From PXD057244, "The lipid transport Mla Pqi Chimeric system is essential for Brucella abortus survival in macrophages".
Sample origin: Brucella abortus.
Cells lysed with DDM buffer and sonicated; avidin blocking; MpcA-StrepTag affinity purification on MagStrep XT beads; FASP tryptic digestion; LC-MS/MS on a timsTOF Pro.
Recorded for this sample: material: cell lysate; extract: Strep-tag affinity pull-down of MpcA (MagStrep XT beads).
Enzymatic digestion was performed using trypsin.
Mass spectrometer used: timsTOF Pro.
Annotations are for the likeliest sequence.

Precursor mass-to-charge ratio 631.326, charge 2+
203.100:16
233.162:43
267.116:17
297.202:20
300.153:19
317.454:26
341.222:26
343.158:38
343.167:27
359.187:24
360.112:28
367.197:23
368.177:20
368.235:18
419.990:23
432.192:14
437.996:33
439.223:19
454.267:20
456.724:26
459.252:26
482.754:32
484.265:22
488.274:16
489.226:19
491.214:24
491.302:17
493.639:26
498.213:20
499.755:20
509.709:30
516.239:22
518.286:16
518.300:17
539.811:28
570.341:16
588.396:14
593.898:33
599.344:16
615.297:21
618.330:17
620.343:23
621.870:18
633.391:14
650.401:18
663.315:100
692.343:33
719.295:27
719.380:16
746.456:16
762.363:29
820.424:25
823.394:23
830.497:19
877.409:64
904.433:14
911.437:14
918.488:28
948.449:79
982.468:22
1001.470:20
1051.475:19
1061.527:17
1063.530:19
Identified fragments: 663.315 y5, 948.449 y8, 877.409 y7, 516.239 y4, 1061.527 y9, 599.344 b6
Match: SLLADVFPEDR
Match confidence: 0.99
Close rivals: none in contention
Chemical formula: C56H88N14O19
Share of listed intensity explained: 19%
Bond coverage: 5 of 10
Protein's organism: Brucella abortus
Residues whose order the peaks leave open: S1-L2, D5-V6, P8-R11